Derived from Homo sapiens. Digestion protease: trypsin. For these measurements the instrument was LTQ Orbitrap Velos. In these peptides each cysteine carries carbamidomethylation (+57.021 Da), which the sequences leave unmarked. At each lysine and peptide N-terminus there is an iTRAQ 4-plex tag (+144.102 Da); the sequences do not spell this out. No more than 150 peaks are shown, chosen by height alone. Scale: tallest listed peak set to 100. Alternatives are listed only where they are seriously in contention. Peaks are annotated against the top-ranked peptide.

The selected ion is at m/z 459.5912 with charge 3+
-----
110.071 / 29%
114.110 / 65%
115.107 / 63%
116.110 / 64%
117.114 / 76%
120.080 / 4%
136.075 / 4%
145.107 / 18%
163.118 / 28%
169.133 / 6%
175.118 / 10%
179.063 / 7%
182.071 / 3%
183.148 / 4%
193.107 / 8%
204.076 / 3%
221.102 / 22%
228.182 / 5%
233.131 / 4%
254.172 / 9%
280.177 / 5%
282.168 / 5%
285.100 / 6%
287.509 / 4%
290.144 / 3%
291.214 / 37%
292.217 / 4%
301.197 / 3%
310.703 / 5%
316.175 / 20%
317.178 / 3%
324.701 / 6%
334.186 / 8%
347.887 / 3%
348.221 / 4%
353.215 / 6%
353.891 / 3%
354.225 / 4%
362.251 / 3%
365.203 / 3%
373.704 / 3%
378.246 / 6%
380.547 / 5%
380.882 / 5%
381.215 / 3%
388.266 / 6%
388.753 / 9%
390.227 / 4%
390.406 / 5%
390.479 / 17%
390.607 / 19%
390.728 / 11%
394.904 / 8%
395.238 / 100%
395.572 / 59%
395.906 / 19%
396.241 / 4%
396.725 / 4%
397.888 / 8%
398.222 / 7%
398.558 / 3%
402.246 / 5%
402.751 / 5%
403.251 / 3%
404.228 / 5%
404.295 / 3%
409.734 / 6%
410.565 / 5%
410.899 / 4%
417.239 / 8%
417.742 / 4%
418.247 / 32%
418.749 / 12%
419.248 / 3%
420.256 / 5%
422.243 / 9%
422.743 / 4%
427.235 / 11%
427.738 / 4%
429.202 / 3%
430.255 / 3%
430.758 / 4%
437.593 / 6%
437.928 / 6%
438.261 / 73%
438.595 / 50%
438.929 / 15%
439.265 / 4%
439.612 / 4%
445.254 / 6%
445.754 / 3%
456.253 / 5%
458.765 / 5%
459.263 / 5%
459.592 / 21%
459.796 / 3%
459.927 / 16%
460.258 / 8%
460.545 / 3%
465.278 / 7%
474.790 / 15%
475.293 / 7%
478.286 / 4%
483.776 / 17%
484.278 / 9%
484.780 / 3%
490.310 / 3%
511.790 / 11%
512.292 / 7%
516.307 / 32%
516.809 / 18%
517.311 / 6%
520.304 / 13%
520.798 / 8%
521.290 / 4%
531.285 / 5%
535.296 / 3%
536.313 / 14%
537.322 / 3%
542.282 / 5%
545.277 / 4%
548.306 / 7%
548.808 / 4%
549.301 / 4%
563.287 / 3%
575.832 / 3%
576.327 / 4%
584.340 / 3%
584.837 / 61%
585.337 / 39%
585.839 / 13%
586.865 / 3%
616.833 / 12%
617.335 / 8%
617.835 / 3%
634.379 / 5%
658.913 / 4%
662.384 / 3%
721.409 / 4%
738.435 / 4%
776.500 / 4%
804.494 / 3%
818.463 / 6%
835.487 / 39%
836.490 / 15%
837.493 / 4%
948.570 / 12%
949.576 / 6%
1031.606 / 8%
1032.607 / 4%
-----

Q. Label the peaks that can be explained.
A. imm. H = 110.071, reporter ion = 114.110, reporter ion = 115.107, reporter ion = 116.110, reporter ion = 117.114, imm. F = 120.080, tag ion = 145.107, a1 = 254.172, b1 = 282.168, y1 = 291.214, y1 13C = 292.217, b2-64 = 365.203, y6-17^2+ = 409.734, y6^2+ = 418.247, y6^2+ 13C = 418.749, y6^2+ 13C2 = 419.248, b2 = 429.202, parent-64^3+ = 438.261, parent-64^3+ 13C = 438.595, parent-64^3+ 13C2 = 438.929, parent-64^3+ 13C3 = 439.265, parent^3+ = 459.592, parent^3+ 13C = 459.927, parent^3+ 13C2 = 460.258, y7^2+ = 474.790, y7^2+ 13C = 475.293, b3-64 = 478.286, y8-64^2+ = 516.307, y8-64^2+ 13C = 516.809, y8-64^2+ 13C2 = 517.311, b3 = 542.282, y8^2+ = 548.306, y8^2+ 13C = 548.808, y4-17 = 634.379, y5-17 = 721.409, y5 = 738.435, y6-17 = 818.463, y6 = 835.487, y6 13C = 836.490, y6 13C2 = 837.493, y7 = 948.570, y7 13C = 949.576, y8-64 = 1031.606, y8-64 13C = 1032.607

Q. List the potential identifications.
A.
#1 HM(+15.99)LPSGFRK | highly likely, 95%

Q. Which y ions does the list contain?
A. y1, y5, y6, y7 and y8.

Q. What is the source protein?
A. Large ribosomal subunit protein eL32 (RPL32, P62910), residues 68 to 76.